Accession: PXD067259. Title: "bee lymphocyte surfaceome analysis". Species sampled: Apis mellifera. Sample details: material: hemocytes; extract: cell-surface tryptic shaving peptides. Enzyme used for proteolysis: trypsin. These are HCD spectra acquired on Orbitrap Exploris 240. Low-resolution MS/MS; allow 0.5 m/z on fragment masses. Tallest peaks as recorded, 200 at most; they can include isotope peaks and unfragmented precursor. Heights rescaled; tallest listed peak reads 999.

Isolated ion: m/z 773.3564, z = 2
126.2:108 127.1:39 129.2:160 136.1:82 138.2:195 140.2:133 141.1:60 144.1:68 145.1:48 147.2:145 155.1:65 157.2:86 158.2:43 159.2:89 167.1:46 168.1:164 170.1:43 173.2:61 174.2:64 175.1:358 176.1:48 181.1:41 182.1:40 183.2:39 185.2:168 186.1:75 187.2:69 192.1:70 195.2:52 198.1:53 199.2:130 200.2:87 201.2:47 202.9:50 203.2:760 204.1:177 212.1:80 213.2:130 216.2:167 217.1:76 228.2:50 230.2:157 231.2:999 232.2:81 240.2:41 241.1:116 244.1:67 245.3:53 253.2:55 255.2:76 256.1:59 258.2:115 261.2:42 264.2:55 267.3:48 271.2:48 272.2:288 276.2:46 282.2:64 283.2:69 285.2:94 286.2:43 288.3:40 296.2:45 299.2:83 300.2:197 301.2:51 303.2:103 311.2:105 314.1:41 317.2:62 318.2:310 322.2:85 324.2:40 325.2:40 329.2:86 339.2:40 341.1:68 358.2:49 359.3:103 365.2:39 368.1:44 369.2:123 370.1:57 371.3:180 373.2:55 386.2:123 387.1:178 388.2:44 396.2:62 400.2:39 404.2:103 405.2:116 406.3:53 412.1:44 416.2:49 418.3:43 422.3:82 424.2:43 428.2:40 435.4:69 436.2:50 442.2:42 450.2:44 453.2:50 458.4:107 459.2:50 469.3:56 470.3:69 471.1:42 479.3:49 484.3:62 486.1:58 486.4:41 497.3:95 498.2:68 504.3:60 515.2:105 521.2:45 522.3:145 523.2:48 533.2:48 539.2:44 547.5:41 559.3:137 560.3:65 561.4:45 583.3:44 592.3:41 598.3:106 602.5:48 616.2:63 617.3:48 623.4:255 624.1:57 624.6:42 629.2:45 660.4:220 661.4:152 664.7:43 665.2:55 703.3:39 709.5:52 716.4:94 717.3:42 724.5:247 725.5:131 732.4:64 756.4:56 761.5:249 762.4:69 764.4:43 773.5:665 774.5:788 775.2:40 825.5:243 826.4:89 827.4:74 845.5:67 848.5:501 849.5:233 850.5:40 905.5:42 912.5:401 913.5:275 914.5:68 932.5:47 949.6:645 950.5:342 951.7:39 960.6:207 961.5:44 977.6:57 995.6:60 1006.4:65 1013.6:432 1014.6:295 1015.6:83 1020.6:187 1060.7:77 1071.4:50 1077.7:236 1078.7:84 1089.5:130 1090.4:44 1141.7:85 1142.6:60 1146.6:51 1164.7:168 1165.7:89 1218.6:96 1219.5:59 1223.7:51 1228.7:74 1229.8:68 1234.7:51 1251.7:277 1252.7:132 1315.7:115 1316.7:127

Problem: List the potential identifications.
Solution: TESSQTSTTTSLM(ox)R
Confidence: confident

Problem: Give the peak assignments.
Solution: 157.2 y1-H2O, 175.1 y1, 203.2 a2, 213.2 b2-H2O, 231.2 b2, 300.2 b3-H2O, 318.2 b3, 322.2 y2, 387.1 b4-H2O, 388.2 b4-H2O M+1, 405.2 b4, 418.3 y3-NH3, 435.4 y3, 504.3 y4-H2O, 515.2 b5-H2O, 522.3 y4, 523.2 y4 M+1, 533.2 b5, 623.4 y5, 724.5 y6, 725.5 y6 M+1, 825.5 y7, 826.4 y7 M+1, 905.5 b9-H2O, 912.5 y8, 913.5 y8 M+1, 995.6 y9-H2O, 1013.6 y9, 1014.6 y9 M+1, 1141.7 y10, 1142.6 y10 M+1, 1228.7 y11, 1229.8 y11 M+1, 1315.7 y12

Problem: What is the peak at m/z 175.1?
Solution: The ion y1 gives the peak at m/z 175.1; it corresponds to the last residue (R), charge 1+.

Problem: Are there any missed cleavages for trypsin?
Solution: None were missed.